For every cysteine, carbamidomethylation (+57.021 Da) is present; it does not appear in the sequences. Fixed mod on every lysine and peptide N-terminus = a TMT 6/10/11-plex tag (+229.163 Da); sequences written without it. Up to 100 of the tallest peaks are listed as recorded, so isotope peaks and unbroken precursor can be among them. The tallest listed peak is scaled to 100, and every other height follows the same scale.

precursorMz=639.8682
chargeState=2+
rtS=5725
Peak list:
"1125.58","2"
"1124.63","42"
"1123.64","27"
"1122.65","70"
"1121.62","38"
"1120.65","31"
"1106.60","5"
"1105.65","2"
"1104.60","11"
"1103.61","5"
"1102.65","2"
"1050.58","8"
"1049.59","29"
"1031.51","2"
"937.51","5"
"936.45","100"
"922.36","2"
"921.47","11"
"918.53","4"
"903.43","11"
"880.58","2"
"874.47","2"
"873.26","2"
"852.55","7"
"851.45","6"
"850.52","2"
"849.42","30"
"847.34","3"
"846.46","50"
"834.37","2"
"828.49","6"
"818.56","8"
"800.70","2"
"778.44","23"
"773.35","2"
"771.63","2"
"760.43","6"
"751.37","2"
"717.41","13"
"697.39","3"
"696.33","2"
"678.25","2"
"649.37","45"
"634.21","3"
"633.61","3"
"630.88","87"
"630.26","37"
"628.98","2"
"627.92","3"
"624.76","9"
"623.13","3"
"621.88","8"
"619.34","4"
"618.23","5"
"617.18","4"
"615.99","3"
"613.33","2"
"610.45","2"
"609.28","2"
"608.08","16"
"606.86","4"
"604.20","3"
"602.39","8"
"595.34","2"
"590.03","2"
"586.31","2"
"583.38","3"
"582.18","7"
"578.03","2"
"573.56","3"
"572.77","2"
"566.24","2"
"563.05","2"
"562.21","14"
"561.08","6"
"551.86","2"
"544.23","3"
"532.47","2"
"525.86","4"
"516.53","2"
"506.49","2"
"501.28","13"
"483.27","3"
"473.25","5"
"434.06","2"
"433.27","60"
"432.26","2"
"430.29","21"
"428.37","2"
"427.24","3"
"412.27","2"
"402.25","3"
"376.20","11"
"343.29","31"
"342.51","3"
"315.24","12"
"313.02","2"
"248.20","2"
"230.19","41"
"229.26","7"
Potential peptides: {"LSAESEGK": 0.99}
PTMs: only the fixed ones
Formula: C49[13C]8H97N11[15N]2O19
Mass error: -1.1 ppm
Bonds covered: 7 of 7
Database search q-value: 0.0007
Neutral mass: 1277.722 Da
Peak annotations:
936.45,y7
630.88,precursor-18^2
433.27,y2
846.46,b6
649.37,y4
630.26,b4
343.29,b1
849.42,y6
778.44,y5
430.29,b2
562.21,y3
501.28,b3
717.41,b5
315.24,a1
376.20,y1
903.43,b7
602.39,a4
828.49,b6-18
760.43,y5-18
473.25,a3
937.51,y7 M+1
918.53,y7-18
847.34,b6 M+1
483.27,b3-18
544.23,y3-18
402.25,a2
563.05,y3 M+1
850.52,y6 M+1

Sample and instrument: Sample from Rattus norvegicus. Sample details: strain: Han Wistar (RjHan:WI); time: 12 weeks on diet; diet: CDAA and CSAA animals mixed in one TMT plex. Proteolysis was carried out with trypsin. Measured on Orbitrap Fusion Lumos (CID). Expect fragment mass errors of up to 0.5 m/z.